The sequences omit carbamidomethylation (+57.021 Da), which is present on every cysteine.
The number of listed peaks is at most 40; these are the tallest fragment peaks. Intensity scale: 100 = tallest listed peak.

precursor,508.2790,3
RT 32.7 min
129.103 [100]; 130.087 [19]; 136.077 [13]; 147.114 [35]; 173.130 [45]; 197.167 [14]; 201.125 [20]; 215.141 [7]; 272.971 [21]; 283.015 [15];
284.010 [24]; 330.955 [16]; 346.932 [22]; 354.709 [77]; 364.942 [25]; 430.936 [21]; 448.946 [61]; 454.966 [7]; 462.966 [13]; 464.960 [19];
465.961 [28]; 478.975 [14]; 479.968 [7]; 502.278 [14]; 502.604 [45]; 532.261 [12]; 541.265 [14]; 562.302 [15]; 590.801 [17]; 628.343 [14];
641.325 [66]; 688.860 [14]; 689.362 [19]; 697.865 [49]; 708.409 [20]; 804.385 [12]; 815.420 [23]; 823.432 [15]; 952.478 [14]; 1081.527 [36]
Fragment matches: y1+ +K (147.11); y5+ (708.41); y5++ (354.71); y6+ +N(+0.98) (823.43); y7+ +E (952.48); y8+ +E (1081.53); y8++ (541.27); y9++ +V (590.80); y10++ +T (641.33); y11++ +L (697.87); b7+ (815.42); b11++ (688.86); y1-H2O+ (129.10); y1-NH3+ (130.09); y8-H2O++ (532.26); y11-NH3++ (689.36); parent-H2O+++ (502.28); parent-NH3+++ (502.60); internal TV-CO (173.13); internal TV (201.13); internal LT (215.14); internal YRLE (562.30); Imm-Y (136.08)
ID: KLTVEEN(+0.98)YRLEK, very high, 99%
PTMs: deamidation on N7
Molecular formula: C67H111N17O23
Theoretical neutral mass: 1521.8039 Da
Error: +7.4 ppm
Backbone bonds with an ion: 8 of 11
Species: Homo sapiens
Observed mass: 1521.815 Da

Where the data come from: The sample was obtained from Homo sapiens. The peptides result from digestion with trypsin. The fragmentation method was HCD.